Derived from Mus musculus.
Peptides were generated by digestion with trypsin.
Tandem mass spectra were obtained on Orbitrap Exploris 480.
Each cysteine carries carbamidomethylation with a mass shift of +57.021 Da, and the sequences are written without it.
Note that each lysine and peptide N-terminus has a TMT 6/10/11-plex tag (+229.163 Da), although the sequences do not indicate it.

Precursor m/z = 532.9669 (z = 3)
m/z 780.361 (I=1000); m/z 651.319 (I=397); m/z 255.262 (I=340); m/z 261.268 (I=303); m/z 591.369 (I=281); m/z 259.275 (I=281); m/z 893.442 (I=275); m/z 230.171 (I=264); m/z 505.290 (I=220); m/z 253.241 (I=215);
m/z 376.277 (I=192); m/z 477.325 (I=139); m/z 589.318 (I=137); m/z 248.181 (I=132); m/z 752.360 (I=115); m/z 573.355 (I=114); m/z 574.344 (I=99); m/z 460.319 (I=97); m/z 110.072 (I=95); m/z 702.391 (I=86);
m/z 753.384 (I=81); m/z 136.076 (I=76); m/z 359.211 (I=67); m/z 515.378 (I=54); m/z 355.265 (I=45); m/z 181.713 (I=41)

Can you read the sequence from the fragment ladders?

Charge 3+ and m/z 532.9669 put the neutral mass of the precursor at 1595.879 Da.

y series | from C-terminus | start H2O + H+ (19.018):
y1 376.277: +357.259 = K(+229.16)
y2 477.325: +101.048 = T
y3 591.369: +114.044 = N
Taking the last y ion from MH+ leaves 1005.52 = an unread stretch

b series, read from the N-terminus, starting from a proton (1.007):
b1 359.211: +358.204 = E with the terminal +229.16
b3 651.319: +292.108 = a gap (could be E + Y, in either order)
b4 780.361: +129.042 = E
b5 893.442: +113.081 = L/I

Across the two ladders, b 893.442 to the complement of y 591.369: 113.08 = L/I

Reading, N- to C-terminus: E[292.108]ELLNTK (unresolved stretches are given as masses). I and L are not distinguished.

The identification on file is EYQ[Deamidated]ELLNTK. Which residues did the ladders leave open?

292.108: YQ[Deamidated], 292.106 by calculation
Whole peptide: calculated 1595.881 Da, measured 1595.879.

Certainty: 98%
Ion assignments:
376.28 → y1
477.33 → y2
591.37 → y3
359.21 → b1
651.32 → b3
780.36 → b4
893.44 → b5
573.36 → y3-H2O
574.34 → y3-NH3
136.08 → imm(Y)
230.17 → tag ion